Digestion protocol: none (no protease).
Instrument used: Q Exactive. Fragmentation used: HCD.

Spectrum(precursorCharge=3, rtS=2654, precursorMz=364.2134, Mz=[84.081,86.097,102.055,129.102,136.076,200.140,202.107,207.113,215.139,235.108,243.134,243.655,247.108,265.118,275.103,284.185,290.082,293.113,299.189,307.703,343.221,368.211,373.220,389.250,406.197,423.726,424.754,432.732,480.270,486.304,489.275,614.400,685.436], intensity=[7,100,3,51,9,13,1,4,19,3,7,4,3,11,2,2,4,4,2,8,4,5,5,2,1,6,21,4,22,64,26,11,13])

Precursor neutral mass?
It is 1089.618 Da, since (m/z − 1.00728) × 3 gives that value.

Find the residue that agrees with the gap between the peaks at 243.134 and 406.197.
Observed 163.063, residue mass 163.063, matched to tyrosine (Y).

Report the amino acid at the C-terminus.
Leucine or isoleucine, L/I.

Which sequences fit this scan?
1. IEYAKPTRL - firm

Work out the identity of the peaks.
86.097 is imm L/I | 486.304 is y4 | 489.275 is y8^2+ | 480.270 is b8^2+ | 424.754 is y7^2+ | 215.139 is a2 | 685.436 is y6 | 200.140 is internal-AK | 614.400 is y5 | 265.118 is internal-EY-CO | 136.076 is imm Y | 307.703 is y5^2+ | 84.081 is imm K-NH3 | 243.134 is b2 | 293.113 is internal-EY | 207.113 is internal-YA-CO | 243.655 is y4^2+ | 343.221 is y6^2+ | 102.055 is imm E | 235.108 is internal-YA | 275.103 is internal-EY-H2O | 389.250 is y3 | 299.189 is y5-NH3^2+ | 406.197 is b3

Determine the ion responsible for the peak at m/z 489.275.
The m/z 489.275 peak is y8^2+, meaning the last 8 residues (EYAKPTRL), charge 2+.

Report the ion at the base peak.
That's imm L/I at m/z 86.097, in other words the immonium ion of leucine or isoleucine.

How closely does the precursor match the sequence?
m/z (calc) = 364.2134; error = +0.1 ppm.